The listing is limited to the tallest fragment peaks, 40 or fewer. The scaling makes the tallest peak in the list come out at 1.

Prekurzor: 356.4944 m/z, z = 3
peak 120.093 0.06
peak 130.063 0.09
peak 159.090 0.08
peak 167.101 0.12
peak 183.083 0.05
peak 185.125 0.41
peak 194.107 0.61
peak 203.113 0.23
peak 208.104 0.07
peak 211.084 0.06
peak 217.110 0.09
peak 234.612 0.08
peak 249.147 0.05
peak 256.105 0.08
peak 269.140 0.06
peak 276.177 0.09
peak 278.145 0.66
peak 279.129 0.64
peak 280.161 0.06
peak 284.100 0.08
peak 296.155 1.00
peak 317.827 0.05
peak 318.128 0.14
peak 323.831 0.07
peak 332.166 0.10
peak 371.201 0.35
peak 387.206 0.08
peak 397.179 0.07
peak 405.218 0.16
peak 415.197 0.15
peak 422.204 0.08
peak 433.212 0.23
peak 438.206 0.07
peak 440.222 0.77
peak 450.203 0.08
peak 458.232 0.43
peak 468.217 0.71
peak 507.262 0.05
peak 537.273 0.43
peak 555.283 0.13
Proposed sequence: ER(+10)HPS(ph)WR(+10), secure, 99%
Modified residues: a heavy SILAC label on R2, phosphorylation on S5 and a heavy SILAC label on R7 | Chemical formula: C30[13C]12H63N8[15N]8O14P | Precursor error: +0.1 ppm | Bonds covered: 4 of 6 | Protein match: Eukaryotic translation initiation factor 4B (EIF4B, P23588) | Protein's organism: Homo sapiens | Order not fixed by the main ion series: E1-R2, P4-S5
Peak assignments: y1 at 185.125 | y2 at 371.201 | y4++ at 318.128 | b2 at 296.155 | b3 at 433.212 | b3++ at 217.110 | y3-H3PO4 at 440.222 | y4-H3PO4 at 537.273 | y4-H3PO4++ at 269.140 | b2-H2O at 278.145 | b2-NH3 at 279.129 | b3-H2O at 415.197 | b3-H2O++ at 208.104 | a3 at 405.218 | precursor-H3PO4+++ at 323.831 | W immonium at 159.090

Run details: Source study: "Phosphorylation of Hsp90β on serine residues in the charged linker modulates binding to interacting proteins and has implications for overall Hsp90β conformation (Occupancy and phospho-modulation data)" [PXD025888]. The sample comes from Homo sapiens. The instrument used was Orbitrap Fusion.